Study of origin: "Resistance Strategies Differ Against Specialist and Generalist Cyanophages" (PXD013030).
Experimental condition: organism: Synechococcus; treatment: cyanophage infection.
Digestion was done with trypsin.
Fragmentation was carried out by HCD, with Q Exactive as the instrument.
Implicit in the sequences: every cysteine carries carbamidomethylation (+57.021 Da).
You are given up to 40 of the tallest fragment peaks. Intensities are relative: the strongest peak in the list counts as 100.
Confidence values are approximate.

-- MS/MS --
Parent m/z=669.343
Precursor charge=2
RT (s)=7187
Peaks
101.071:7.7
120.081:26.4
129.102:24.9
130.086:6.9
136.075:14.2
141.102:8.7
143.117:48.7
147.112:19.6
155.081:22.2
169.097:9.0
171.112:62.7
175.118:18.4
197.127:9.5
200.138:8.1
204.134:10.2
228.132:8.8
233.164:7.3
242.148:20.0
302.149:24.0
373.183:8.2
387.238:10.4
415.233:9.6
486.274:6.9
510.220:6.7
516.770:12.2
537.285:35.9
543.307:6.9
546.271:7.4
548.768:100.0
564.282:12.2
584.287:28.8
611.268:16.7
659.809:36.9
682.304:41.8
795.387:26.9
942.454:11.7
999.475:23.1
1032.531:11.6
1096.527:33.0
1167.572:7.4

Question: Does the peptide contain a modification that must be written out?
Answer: Yes, the peptide is modified: oxidation on M11.

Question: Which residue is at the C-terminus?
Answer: It is lysine (K).

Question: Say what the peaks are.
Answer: 120.081 [F immonium], 129.102 [y1-H2O], 130.086 [y1-NH3], 141.102 [internal AP-CO], 143.117 [a2], 147.112 [y1], 155.081 [internal PG], 169.097 [internal AP], 171.112 [b2], 242.148 [b3], 302.149 [internal PGF], 373.183 [internal APGF], 415.233 [internal PGFI], 510.220 [y4], 516.770 [y10-CH4SO++], 548.768 [y10++], 584.287 [y11++], 611.268 [y5], 682.304 [y6], 795.387 [y7], 942.454 [y8], 999.475 [y9], 1032.531 [y10-CH4SO], 1096.527 [y10], 1167.572 [y11]

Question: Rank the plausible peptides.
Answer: AVAPGFIATDM[Oxidation]TK, 99%

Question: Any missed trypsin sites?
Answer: No, none.